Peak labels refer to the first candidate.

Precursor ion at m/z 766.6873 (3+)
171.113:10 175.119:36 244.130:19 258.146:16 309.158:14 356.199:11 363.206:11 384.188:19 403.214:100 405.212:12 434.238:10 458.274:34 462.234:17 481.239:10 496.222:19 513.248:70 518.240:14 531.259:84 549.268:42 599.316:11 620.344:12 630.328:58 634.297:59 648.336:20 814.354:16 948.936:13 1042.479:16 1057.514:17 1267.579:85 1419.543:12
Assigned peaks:
y1 175.12
y3 403.21
y4 518.24
y11 1267.58
y11++ 634.30
y18++ 948.94
b3 258.15
b5-H2O 384.19
b6-H2O 481.24
int TAA 244.13
First choice: VGTSGPTAASAMPEGTLHDDPMR
Probability correct: 0.90
Alternative assignments: none found
Molecular formula: C94H152N28O35S2 | Error: -0.7 ppm | Protein match: ABC transporter related protein (Pden_3525, A1B7V1) | Position in protein: 265-287 | Protein's organism: Paracoccus denitrificans | Precursor neutral mass: 2297.040 Da

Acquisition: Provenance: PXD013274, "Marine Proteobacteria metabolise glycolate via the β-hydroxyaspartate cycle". This one is from Paracoccus denitrificans PD1222. Proteolytic enzyme: trypsin. Instrument for these spectra: Q Exactive.